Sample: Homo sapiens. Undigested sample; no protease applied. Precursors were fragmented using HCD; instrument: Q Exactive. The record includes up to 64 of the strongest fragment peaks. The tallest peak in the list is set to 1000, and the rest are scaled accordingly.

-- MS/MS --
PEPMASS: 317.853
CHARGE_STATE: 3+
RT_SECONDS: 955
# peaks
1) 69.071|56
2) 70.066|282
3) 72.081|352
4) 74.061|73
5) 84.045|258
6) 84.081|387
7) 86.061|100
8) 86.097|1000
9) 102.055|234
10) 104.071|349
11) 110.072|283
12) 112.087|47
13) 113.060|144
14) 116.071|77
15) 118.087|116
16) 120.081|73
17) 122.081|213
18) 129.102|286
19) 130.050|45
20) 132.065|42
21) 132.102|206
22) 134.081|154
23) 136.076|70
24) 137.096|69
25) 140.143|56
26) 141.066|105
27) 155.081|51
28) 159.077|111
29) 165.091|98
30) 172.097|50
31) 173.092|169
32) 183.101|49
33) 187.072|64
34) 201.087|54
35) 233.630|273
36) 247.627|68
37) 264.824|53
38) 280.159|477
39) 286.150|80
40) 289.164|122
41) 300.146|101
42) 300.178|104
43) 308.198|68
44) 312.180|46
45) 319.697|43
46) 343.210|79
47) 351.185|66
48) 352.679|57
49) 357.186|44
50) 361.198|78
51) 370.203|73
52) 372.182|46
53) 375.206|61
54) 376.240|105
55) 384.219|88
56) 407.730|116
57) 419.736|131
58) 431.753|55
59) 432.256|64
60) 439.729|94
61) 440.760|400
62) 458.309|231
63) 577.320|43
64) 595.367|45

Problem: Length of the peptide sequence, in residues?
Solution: 8 residues in total.

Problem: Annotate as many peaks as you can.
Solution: V immonium (72.081), E-H2O immonium (84.045), L/I immonium (86.097), E immonium (102.055), H immonium (110.072), R-NH3 immonium (112.087), y1 (132.102), a2 (173.092), b2 (201.087), b4++ (247.627), precursor-NH3+++ (312.180), b6-NH3++ (352.679), b3 (357.186), b6++ (361.198), y6++ (376.240), y7-H2O++ (431.753), y7++ (440.760), y4 (458.309), y5 (595.367)

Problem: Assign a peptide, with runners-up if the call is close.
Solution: AERHARVL (high, 99%)

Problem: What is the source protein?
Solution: Rho guanine nucleotide exchange factor 17 (ARHGEF17, Q96PE2), residues 1261 to 1268.